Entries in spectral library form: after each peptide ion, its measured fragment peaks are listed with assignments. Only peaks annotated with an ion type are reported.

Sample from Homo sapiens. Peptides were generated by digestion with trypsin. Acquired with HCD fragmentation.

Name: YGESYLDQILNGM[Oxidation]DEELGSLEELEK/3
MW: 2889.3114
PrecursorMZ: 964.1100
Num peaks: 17
221.092 8 b2
258.144 8 y2-H2O
276.155 14 y2
389.241 15 y3
500.273 6 y4-H2O
518.283 13 y4
647.326 13 y5
713.318 7 b6
760.406 6 y6
847.441 22 y7
904.464 100 y8
956.395 7 b8
1017.554 41 y9
1051.488 5 b9-H2O
1069.479 18 b9
1146.583 18 y10
1296.615 5 b11
Assignment confidence: 0.99